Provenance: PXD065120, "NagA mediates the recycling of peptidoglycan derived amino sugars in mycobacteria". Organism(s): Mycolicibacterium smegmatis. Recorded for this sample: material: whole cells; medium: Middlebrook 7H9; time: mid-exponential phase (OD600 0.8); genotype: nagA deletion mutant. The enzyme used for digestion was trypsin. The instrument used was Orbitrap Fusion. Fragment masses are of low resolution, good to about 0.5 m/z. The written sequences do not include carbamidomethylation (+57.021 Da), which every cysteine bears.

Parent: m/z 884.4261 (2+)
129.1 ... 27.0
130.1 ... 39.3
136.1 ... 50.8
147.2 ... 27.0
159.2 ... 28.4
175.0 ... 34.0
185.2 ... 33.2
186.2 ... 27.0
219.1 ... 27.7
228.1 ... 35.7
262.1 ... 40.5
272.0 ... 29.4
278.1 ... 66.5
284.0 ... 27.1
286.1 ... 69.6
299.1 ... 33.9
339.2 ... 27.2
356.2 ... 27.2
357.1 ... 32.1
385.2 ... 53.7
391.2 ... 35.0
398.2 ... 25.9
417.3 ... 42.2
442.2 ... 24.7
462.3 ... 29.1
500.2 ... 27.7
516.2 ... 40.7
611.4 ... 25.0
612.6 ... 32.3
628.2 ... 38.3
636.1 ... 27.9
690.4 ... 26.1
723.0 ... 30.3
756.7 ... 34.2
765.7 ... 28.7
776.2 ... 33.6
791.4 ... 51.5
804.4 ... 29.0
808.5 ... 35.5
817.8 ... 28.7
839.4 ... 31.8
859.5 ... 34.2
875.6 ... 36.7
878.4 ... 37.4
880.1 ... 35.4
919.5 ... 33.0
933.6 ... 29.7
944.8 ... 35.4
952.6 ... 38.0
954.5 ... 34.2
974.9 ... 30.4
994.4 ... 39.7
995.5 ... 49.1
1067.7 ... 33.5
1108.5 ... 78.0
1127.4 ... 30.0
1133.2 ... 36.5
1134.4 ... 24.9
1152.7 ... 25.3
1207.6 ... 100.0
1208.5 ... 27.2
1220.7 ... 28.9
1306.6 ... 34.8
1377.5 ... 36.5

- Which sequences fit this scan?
  YNLAVVNWFNEEGGR
Confidence: confident
Other candidates: none

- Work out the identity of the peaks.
  immonium W at 159.2 | y1 at 175.0 | y3-17 at 272.0 | b2 at 278.1 | b3 at 391.2 | b4 at 462.3 | y7 at 808.5 | prec-18^2 at 875.6 | y8 at 994.4 | y9 at 1108.5 | y10 at 1207.6 | y10 isotope at 1208.5 | y11 at 1306.6 | y12 at 1377.5

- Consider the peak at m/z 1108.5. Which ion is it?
  m/z 1108.5: y9, the last 9 residues (NWFNEEGGR), charge 1+.

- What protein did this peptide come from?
  N-carbamoyl-L-amino acid amidohydrolase (MSMEG_0819, A0QQN5), residues 120 to 134.